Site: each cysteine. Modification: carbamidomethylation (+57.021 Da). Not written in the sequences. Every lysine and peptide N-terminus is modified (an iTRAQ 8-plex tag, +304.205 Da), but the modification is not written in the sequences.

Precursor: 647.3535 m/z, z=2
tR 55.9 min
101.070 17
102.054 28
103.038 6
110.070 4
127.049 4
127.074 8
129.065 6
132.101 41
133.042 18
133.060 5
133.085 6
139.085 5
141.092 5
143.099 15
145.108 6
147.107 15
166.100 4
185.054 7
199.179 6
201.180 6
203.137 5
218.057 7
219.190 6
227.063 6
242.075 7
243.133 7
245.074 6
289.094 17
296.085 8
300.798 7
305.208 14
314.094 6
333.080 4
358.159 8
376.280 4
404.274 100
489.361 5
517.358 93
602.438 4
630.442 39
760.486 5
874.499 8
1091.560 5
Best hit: VIIEDCGAL [very strong]
Monoisotopic mass: 1292.6953 Da; Error: -2.2 ppm; Bond coverage: 6 of 8; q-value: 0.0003; Neutral mass: 1292.692 Da; Stretches of unproven order: E4-D5, C6-G7
Peaks accounted for: 132.101 = y1+, 203.137 = y2+, 404.274 = b1+, 517.358 = b2+, 630.442 = b3+, 874.499 = b5+, 1091.560 = b7+, 376.280 = a1+, 489.361 = a2+, 101.070 = internal GA-CO, 129.065 = internal GA, 218.057 = internal CG, 227.063 = internal ED-H2O, 243.133 = internal IE, 245.074 = internal ED, 289.094 = internal CGA, 333.080 = internal DCG, 358.159 = internal IED, 102.054 = Imm-E, 133.042 = Imm-C(cam), 305.208 = tag ion

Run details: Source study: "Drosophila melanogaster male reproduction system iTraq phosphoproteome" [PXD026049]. The biological source of the sample is Drosophila melanogaster. Sample conditions: material: male reproductive system (testis, accessory gland, ejaculatory duct, ejaculatory bulb); extract: TiO2 phosphopeptide enrichment; mixed conditions: Wolbachia wMel-infected and uninfected males, 3 replicates each. Protein cleavage by trypsin. MS2 spectra: HCD, acquired on Q Exactive HF.